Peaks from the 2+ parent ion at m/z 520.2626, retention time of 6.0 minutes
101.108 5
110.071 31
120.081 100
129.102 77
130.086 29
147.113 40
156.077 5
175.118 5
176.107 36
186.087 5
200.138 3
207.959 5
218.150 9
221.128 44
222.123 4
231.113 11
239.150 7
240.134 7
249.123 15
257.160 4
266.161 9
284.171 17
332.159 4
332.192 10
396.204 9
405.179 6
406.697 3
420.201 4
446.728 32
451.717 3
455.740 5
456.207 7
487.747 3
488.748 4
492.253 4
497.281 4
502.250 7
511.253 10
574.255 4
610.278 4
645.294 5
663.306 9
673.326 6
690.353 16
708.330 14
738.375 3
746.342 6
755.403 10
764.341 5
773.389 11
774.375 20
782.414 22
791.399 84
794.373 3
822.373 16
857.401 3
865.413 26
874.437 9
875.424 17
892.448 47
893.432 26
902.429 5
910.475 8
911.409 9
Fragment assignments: y1 (147.11), y5 (673.33), y6 (774.38), y7 (911.41), b2 (266.16), b5 (645.29), b6 (746.34), b7 (893.43), y1-18 (129.10), y1-17 (130.09), y4-18 (492.25), a1 (101.11), parent-18^2+ (511.25), imm H (110.07), imm F (120.08)
Best candidate: KHTYDTFK (prob. 98%)
Formula: C48H70N12O14 | Calculated mass: 1038.5134 Da | Protein match: Interferon-related developmental regulator 1 (IFRD1, O00458) | Protein positions: 371-378 | Order taken from the database: Y4-D5
Looks chimeric with: KQGLDNVHK (2+), giving b2 (257.16), y2 (284.17), y4 (497.28), b7 (755.40), y7 (782.41), y8 (910.48)

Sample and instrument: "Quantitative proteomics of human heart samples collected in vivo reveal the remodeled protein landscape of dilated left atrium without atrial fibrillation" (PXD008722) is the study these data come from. Organism: Homo sapiens. Experimental condition: material: right atrium biopsy; clinical group: mitral valve regurgitation; fraction: 10. The sample was digested using trypsin. Instrument and fragmentation method: Q Exactive, HCD.